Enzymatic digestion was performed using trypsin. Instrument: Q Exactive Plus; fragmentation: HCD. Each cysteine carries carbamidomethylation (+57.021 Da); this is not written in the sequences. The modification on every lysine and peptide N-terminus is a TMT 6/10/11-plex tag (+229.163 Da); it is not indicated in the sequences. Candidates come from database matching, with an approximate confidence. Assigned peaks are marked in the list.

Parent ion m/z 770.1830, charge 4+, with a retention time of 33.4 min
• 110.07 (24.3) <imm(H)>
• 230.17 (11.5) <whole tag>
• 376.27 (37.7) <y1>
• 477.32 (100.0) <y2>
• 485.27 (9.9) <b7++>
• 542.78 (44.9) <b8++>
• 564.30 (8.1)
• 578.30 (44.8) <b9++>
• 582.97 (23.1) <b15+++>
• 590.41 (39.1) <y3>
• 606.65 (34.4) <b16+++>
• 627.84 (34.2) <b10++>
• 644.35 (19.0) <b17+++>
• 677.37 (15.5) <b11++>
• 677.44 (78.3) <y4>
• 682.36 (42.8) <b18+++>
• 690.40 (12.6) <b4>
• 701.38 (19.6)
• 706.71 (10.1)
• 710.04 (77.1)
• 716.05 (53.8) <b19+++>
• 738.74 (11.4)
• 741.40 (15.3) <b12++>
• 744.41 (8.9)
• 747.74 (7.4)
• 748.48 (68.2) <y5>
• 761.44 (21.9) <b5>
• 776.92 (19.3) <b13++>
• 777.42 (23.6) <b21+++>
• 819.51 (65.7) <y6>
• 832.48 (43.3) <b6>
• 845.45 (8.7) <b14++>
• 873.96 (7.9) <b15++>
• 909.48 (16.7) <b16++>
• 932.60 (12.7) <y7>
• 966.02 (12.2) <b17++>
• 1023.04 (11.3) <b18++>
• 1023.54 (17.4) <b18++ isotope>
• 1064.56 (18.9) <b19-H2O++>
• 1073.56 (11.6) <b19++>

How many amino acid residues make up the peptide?
Number of residues: 26.

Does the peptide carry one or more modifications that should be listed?
No, none to report.

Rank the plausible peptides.
* FEALAAHDAVVQAHGALNTLAASLTK 0.99

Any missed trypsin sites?
None.

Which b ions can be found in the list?
b4, b5, b6, b7, b8, b9, b10, b11, b12, b13, b14, b15, b16, b17, b18, b19 and b21.

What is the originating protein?
fumarate hydratase (CTHT_0012530, G0S168, Chaetomium thermophilum), residues 342 to 367.